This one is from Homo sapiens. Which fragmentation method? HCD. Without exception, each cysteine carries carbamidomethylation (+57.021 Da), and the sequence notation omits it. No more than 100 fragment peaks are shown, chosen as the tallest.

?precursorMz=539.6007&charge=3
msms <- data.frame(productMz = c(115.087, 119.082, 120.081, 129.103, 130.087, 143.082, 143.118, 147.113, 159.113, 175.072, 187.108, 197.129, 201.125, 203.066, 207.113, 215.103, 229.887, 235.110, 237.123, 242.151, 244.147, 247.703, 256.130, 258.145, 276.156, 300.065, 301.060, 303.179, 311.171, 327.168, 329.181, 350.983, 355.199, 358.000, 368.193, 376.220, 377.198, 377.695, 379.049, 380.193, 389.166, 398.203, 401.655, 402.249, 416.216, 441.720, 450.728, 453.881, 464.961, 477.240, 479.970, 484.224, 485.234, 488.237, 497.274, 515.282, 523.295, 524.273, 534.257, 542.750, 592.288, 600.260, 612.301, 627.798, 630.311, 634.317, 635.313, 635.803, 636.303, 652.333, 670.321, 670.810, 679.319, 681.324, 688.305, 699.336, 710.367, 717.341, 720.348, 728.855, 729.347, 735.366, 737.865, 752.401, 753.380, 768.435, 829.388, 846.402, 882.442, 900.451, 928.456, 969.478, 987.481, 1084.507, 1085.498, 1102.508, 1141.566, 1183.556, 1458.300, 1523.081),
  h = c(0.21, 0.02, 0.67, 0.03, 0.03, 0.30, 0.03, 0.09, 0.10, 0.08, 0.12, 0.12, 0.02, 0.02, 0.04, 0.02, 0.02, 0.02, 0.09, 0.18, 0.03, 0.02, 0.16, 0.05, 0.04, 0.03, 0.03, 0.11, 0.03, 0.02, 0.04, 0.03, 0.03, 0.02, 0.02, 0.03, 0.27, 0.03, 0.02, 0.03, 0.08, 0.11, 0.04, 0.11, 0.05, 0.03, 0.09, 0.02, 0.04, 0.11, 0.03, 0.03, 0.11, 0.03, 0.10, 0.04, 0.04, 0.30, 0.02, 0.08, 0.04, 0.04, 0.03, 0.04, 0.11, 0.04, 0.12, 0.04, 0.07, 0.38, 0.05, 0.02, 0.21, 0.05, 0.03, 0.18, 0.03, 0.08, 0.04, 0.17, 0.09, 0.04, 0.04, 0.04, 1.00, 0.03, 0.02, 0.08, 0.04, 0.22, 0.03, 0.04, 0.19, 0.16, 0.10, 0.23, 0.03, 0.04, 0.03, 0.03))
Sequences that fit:
  AAVSSVDSFTQFTQ(deam)K | secure
Mods: deamidation on Q14
Error: +4.5 ppm
Share of listed intensity explained: 71%
Bond coverage: 12 of 14
Protein's organism: Homo sapiens
Precursor neutral mass: 1615.780 Da
Residues the ladder does not order: F12-T13
Identified fragments: 147.113 = y1; 276.156 = y2; 524.273 = y4; 652.333 = y5; 753.380 = y6; 900.451 = y7; 450.728 = y7++; 987.481 = y8; 1102.508 = y9; 737.865 = y13++; 143.082 = b2; 242.151 = b3; 329.181 = b4; 416.216 = b5; 515.282 = b6; 630.311 = b7; 717.341 = b8; 129.103 = y1-H2O; 130.087 = y1-NH3; 258.145 = y2-H2O; 634.317 = y5-H2O; 735.366 = y6-H2O; 882.442 = y7-H2O; 441.720 = y7-H2O++; 969.478 = y8-H2O; 485.234 = y8-H2O++; 542.750 = y9-H2O++; 1183.556 = y10-H2O; 592.288 = y10-H2O++; 635.803 = y11-H2O++; 679.319 = y12-H2O++; 728.855 = y13-H2O++; 729.347 = y13-NH3++; 311.171 = b4-H2O; 398.203 = b5-H2O; 497.274 = b6-H2O; 612.301 = b7-H2O; 699.336 = b8-H2O; 846.402 = b9-H2O; 115.087 = a2; 159.113 = int. VS-CO; 175.072 = int. SS; 187.108 = int. VS; 203.066 = int. DS; 207.113 = int. SF-CO; 215.103 = int. VD; 235.110 = int. SF; 389.166 = int. SSVD; 120.081 = Imm-F